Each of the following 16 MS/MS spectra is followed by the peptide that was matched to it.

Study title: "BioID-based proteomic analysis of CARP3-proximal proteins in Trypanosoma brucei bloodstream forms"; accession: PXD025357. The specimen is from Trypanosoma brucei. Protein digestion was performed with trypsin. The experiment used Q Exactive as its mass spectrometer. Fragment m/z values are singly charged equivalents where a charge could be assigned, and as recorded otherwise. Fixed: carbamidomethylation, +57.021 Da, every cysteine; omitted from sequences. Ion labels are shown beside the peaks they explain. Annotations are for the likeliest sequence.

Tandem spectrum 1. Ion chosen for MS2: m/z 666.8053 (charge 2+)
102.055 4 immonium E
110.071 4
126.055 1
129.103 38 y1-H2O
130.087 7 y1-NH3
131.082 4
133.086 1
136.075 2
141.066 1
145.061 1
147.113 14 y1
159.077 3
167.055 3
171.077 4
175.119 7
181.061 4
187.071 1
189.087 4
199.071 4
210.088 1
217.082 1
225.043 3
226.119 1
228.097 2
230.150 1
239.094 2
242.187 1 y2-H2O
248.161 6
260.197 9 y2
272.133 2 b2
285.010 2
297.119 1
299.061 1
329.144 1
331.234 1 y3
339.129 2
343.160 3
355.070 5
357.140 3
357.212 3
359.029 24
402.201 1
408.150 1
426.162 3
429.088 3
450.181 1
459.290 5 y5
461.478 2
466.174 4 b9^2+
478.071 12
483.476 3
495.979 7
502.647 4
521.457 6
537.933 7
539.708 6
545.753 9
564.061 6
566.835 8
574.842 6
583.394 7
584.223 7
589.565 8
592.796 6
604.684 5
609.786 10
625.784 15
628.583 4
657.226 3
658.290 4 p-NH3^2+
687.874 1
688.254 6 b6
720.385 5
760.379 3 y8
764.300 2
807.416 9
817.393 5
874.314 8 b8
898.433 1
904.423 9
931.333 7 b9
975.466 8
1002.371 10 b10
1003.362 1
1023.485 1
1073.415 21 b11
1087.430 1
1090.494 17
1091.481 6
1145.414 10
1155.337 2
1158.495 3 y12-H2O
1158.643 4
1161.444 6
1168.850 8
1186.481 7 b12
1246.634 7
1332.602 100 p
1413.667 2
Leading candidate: RDGEDDADGAALK
Confidence: almost certain

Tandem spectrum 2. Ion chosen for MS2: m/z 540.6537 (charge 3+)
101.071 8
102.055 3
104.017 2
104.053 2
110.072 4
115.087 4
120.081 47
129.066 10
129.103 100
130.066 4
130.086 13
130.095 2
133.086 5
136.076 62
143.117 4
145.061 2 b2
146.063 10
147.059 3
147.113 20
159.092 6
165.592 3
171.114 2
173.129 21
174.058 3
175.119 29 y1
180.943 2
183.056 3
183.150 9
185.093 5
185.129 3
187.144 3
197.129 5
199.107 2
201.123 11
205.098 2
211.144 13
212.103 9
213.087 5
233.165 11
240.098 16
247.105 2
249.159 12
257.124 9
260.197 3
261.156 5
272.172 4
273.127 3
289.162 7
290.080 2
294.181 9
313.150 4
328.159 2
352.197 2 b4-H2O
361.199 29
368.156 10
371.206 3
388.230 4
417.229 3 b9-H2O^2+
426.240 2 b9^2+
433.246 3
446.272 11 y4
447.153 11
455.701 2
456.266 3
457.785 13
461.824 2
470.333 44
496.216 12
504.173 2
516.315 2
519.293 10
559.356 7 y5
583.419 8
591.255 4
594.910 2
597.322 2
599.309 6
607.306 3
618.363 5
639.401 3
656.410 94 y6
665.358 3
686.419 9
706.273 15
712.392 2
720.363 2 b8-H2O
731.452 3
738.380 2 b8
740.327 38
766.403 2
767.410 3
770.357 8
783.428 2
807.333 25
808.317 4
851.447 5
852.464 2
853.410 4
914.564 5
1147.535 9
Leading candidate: GSKPPSPSLLPLASLR
Confidence: highly likely

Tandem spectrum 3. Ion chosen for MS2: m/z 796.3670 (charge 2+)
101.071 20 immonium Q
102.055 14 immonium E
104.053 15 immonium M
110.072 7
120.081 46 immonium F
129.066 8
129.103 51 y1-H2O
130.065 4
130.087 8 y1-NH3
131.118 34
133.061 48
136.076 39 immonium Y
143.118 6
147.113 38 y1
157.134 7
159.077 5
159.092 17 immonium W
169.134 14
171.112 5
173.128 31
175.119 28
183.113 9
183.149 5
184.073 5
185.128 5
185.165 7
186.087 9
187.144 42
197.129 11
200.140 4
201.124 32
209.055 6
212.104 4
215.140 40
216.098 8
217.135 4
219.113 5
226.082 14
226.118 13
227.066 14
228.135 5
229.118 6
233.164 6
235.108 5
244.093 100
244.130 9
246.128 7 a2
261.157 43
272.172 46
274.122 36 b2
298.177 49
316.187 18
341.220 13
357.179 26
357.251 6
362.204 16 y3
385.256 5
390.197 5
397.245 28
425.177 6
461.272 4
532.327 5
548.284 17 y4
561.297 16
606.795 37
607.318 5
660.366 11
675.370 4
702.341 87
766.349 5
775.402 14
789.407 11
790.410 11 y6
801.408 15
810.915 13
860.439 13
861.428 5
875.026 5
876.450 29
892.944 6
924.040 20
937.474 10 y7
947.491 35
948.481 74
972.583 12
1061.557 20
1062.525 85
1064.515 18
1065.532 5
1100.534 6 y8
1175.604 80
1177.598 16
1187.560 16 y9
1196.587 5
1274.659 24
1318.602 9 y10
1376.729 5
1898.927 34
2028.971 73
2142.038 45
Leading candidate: LCMSYFEIWSQK
Confidence: highly likely

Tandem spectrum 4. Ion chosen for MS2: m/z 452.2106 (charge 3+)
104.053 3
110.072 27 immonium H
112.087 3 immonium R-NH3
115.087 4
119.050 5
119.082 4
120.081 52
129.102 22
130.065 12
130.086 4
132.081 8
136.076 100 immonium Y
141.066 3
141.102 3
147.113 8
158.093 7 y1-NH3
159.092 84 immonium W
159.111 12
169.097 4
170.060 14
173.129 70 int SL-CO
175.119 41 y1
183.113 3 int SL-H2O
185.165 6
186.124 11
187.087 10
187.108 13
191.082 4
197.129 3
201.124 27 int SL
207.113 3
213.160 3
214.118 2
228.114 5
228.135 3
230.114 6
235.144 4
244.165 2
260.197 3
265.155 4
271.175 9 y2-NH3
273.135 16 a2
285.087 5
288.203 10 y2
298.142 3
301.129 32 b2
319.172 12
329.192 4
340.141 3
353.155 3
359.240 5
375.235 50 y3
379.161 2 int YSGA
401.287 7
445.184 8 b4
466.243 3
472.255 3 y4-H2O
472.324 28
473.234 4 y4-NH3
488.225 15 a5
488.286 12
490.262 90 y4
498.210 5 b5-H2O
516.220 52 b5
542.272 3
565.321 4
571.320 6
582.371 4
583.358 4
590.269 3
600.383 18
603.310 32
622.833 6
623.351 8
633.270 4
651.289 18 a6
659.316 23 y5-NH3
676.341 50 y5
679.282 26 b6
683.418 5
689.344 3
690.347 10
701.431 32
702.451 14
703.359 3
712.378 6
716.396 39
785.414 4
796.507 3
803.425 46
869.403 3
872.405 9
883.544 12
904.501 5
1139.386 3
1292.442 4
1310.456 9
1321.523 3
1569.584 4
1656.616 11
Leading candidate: HYSGAYWDSLR
Confidence: almost certain

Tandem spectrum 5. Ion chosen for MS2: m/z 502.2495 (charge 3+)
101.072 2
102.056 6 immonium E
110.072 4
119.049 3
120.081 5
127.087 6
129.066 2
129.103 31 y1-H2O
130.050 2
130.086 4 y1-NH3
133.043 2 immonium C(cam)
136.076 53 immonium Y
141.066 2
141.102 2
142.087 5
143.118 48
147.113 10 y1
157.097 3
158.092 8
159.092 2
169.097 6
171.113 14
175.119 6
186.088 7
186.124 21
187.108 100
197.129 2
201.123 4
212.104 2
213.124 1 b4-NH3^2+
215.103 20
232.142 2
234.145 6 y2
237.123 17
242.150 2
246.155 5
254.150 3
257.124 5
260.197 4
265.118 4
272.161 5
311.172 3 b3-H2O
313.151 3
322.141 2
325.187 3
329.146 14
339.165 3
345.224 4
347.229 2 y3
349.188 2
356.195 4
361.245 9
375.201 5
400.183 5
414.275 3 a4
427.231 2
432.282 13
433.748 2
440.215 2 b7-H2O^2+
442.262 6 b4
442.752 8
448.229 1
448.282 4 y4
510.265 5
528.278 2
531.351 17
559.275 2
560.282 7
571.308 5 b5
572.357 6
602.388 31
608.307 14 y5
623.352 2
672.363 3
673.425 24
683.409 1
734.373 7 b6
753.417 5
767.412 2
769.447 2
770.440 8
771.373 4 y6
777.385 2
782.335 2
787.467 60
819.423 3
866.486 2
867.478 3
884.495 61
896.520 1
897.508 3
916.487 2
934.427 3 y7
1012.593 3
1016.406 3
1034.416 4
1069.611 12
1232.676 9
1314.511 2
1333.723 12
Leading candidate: KAEIEYYCTLSK
Confidence: highly likely

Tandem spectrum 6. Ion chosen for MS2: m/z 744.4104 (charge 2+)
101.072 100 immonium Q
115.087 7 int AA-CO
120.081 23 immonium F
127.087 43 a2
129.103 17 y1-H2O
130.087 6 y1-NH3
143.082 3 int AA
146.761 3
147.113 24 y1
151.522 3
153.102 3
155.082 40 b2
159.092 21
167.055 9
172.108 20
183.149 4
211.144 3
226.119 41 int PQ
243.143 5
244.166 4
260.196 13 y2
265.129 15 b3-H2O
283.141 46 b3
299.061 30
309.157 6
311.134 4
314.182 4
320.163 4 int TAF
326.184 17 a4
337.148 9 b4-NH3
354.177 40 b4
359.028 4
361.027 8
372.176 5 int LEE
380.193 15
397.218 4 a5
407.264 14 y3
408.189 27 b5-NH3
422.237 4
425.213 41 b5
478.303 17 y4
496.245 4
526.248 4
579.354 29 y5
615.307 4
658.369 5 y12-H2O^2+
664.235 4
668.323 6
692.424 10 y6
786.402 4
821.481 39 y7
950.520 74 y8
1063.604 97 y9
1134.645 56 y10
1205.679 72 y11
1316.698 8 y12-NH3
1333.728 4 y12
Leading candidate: GPQAALEELTAFLK
Confidence: almost certain

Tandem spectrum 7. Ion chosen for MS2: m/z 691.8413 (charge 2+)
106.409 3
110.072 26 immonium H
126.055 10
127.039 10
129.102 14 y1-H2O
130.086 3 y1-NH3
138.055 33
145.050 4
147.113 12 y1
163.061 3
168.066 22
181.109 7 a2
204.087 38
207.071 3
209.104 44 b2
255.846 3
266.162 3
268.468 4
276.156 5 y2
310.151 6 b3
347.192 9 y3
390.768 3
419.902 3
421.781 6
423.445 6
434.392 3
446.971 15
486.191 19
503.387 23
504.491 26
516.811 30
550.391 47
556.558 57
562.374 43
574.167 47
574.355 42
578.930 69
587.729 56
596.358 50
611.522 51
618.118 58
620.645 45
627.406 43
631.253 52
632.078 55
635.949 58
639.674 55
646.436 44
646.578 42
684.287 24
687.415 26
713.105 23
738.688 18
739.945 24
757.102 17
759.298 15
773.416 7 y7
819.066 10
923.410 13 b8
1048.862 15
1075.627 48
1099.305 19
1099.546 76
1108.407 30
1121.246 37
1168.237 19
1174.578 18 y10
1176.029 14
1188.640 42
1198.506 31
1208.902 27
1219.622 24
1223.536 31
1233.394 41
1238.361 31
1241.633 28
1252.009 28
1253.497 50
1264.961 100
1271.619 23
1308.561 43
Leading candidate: HATHYGQQLAEK
Confidence: highly likely

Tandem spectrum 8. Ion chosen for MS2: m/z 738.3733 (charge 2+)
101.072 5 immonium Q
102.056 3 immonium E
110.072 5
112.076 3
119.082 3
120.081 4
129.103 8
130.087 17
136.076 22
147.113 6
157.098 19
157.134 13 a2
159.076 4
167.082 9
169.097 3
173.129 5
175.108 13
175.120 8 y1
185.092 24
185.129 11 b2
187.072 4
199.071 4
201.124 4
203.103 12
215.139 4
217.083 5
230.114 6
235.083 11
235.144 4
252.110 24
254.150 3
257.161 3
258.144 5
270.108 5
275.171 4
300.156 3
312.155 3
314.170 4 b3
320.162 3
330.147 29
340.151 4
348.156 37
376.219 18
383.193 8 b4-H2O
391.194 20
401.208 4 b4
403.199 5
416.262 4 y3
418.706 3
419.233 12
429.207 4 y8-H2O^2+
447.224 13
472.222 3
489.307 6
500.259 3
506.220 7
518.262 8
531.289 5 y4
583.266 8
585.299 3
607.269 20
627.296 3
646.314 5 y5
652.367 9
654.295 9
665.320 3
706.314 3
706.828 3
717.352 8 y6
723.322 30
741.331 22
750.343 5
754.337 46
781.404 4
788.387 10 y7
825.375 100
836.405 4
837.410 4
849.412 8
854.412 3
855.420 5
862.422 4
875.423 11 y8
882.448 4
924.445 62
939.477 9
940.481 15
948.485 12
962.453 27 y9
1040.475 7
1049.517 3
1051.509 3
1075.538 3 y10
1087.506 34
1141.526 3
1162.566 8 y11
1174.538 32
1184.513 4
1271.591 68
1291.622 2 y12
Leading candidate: AIESLSSAADDIQR
Confidence: highly likely

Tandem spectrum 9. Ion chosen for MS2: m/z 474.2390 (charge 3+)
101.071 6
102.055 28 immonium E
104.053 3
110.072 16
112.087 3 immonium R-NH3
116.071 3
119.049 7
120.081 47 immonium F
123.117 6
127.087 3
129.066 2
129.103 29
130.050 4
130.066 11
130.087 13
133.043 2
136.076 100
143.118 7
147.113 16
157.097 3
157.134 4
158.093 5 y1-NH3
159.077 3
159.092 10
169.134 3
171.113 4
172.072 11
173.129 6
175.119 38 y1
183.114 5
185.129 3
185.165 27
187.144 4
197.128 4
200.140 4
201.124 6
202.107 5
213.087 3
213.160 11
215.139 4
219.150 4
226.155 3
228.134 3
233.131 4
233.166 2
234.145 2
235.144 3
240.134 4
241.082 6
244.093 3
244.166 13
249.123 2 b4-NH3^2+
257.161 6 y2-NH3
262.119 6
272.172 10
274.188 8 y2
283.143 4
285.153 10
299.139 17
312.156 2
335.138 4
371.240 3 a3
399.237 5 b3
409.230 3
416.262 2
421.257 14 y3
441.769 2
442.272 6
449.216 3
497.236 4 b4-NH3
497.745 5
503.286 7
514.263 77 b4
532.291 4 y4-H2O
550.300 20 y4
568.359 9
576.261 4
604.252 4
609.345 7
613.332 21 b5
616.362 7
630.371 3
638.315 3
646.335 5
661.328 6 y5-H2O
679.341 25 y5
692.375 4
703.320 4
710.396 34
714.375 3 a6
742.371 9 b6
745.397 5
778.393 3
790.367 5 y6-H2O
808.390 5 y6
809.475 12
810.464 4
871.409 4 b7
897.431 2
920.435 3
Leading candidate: REIDVEEEFVR
Confidence: almost certain

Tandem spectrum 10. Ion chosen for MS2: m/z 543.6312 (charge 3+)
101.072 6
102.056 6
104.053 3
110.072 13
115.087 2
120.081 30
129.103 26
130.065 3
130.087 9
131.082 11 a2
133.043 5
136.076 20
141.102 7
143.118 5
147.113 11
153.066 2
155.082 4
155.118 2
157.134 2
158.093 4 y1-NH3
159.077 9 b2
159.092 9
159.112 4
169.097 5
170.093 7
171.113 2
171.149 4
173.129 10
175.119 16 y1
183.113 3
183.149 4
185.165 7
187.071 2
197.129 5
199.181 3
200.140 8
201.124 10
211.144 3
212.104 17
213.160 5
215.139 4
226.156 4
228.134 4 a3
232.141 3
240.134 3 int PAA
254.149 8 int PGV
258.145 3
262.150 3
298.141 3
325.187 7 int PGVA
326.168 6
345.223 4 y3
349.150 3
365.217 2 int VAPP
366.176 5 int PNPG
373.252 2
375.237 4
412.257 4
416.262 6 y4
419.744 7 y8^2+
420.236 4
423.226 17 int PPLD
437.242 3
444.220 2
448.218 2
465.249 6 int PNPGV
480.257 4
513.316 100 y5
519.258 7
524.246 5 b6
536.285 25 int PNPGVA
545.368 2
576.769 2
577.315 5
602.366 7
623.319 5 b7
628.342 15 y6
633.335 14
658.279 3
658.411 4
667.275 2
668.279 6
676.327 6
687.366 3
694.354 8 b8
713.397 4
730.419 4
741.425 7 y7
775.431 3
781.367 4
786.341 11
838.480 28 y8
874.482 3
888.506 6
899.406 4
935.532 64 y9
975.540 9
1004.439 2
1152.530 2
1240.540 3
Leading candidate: SAPNPGVAPPLDPAAVR
Confidence: almost certain

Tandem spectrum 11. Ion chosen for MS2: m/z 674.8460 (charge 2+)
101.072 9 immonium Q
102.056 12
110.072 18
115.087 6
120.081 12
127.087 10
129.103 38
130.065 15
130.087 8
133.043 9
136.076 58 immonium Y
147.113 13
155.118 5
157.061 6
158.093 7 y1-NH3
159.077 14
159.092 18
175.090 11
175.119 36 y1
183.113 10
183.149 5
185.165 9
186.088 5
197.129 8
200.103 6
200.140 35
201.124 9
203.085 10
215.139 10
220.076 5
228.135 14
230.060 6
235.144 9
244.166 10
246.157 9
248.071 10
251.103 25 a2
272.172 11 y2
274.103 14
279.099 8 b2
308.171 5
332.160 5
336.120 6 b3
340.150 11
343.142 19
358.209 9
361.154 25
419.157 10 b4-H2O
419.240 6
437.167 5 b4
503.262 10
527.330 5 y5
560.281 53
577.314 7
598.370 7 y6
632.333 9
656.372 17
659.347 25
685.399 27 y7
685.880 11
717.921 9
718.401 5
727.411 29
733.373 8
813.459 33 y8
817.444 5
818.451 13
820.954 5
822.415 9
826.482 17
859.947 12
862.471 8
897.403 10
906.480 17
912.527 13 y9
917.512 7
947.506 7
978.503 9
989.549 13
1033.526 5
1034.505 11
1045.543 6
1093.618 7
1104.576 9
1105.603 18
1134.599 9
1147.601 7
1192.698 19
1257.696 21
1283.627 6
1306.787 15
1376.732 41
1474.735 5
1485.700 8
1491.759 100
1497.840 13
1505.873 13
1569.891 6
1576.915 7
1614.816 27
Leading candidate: DYGTVQSAAALPR
Confidence: almost certain

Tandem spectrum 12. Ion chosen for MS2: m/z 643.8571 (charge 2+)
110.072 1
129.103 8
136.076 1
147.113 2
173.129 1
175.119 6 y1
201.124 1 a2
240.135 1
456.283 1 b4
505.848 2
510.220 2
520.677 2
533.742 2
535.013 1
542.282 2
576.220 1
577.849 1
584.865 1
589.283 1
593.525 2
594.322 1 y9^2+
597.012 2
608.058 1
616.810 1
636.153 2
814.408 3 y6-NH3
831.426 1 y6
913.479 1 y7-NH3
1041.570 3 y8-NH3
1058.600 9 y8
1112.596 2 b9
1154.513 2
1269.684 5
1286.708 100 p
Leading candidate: VEKVEEELRR
Confidence: highly likely

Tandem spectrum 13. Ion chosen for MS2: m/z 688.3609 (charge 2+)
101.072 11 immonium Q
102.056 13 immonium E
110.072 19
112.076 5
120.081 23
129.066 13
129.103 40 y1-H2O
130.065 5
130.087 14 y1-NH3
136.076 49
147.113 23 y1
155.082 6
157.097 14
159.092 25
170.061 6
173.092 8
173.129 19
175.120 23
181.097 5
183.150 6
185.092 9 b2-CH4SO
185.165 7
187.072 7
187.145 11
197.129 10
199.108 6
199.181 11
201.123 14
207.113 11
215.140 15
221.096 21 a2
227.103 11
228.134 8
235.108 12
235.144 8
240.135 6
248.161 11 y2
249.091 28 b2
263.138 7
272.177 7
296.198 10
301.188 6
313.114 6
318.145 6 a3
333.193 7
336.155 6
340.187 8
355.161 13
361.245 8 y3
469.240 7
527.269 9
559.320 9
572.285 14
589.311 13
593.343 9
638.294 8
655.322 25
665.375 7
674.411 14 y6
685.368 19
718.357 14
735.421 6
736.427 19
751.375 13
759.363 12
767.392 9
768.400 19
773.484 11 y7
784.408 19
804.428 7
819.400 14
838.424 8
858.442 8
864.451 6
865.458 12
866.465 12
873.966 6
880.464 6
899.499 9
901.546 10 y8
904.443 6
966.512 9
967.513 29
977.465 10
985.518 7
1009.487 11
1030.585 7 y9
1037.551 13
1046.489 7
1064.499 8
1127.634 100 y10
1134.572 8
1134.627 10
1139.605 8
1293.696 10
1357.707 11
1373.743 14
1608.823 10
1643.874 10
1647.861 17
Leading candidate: M[+15.9949]TPEQVAEILTK
Confidence: almost certain

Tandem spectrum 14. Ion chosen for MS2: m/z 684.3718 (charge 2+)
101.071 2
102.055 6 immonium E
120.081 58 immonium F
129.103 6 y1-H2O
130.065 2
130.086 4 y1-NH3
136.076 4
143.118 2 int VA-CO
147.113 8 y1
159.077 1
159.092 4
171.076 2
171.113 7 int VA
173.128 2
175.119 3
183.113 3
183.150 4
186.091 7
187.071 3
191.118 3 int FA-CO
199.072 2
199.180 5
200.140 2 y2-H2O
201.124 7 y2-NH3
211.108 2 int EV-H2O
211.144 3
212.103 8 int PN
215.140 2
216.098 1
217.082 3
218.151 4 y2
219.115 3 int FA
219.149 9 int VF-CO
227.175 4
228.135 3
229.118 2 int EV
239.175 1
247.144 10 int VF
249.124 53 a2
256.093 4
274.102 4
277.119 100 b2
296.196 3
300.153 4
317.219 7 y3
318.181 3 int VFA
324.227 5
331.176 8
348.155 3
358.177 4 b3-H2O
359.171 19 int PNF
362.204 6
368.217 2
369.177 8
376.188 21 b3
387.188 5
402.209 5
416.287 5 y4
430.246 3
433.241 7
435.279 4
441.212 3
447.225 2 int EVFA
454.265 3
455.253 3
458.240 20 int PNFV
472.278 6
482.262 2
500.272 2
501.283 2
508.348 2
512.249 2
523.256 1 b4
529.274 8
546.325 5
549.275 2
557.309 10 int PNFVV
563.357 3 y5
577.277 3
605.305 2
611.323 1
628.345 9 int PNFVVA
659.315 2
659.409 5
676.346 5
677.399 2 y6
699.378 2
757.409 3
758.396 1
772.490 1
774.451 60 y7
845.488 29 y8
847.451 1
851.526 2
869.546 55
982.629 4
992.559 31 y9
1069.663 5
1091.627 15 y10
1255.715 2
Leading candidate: FEVFAPNFVVAK
Confidence: almost certain

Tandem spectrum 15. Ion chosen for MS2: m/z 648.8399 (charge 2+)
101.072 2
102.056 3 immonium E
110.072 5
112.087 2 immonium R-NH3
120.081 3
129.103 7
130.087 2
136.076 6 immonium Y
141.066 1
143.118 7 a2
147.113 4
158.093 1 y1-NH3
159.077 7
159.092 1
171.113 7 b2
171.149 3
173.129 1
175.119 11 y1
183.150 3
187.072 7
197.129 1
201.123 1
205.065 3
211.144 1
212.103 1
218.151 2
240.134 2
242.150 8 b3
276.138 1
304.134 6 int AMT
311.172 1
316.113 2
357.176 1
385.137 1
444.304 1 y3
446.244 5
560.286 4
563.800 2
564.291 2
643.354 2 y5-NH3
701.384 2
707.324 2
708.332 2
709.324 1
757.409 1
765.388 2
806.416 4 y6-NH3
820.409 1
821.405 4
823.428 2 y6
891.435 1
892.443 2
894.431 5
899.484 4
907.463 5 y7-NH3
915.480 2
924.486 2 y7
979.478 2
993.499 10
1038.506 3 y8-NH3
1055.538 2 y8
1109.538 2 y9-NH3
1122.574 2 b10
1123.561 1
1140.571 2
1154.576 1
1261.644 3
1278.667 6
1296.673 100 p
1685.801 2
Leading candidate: GLAMTYSELRR
Confidence: almost certain

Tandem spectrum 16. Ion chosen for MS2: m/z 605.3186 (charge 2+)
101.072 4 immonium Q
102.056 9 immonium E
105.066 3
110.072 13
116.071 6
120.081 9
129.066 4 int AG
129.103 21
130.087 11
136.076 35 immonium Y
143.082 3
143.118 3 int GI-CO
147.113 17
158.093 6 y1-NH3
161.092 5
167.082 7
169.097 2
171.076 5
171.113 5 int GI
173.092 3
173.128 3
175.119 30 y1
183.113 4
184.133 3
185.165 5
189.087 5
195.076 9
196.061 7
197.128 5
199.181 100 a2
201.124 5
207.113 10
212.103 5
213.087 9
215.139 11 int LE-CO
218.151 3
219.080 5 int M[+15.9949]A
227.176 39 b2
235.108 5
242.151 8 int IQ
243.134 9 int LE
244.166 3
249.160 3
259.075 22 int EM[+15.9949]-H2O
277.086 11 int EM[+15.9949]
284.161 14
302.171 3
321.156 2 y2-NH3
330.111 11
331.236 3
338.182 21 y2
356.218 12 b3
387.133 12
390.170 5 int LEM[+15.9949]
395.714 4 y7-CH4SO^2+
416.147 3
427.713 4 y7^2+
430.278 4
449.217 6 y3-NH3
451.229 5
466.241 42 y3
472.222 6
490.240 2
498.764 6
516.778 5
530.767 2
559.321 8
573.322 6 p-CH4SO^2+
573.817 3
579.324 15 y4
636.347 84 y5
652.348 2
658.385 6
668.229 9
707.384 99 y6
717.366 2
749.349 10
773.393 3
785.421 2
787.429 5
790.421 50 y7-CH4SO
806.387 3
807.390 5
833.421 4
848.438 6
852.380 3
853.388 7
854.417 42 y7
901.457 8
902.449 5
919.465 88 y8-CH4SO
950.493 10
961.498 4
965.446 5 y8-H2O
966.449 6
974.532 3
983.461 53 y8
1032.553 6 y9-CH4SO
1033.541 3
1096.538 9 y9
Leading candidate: LLEM[+15.9949]AGIQYR
Confidence: almost certain